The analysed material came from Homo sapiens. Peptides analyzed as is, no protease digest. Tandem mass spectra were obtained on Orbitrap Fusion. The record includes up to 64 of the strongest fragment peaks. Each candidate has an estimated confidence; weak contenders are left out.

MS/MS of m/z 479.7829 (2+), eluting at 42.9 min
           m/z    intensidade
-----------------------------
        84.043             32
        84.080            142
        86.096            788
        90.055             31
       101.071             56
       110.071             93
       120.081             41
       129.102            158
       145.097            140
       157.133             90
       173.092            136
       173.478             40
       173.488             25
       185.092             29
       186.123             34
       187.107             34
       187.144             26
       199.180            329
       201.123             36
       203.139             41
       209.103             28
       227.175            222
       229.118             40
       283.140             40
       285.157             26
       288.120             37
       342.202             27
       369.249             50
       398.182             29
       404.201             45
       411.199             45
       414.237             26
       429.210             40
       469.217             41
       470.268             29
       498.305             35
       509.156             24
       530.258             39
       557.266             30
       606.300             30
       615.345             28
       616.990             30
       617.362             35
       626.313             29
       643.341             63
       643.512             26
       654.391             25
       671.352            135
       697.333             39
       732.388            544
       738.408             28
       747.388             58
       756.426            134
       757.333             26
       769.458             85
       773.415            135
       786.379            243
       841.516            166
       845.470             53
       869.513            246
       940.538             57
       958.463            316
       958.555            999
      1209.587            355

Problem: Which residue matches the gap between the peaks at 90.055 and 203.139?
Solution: Gap 113.084: leucine or isoleucine (L/I), residue mass 113.084.

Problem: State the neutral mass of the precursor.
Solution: The neutral mass is 957.551 Da, from (m/z − 1.00728) × 2.

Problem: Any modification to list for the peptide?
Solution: None.

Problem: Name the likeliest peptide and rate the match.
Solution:
#1 LLDGKQTLA, 99%

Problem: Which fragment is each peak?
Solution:
ion	m/z
imm(Q-NH3)	84.04
imm(K-NH3)	84.08
imm(L/I)	86.10
y1+	90.06
imm(Q)	101.07
a2+	199.18
y2+	203.14
b2+	227.18
b3+	342.20
y4-H2O+	414.24
int DGKQ	429.21
y6+	617.36
y7+	732.39
b7-H2O+	738.41
b7+	756.43
a8+	841.52
y8+	845.47
b8+	869.51
precursor+	958.56

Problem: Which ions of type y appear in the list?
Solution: y1, y2, y6, y7 and y8.

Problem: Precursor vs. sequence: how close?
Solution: The m/z calculates to 479.7820, so the error is +1.8 ppm.

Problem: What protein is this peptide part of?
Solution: Condensin complex subunit 1 (NCAPD2, Q15021), residues 1004 to 1012.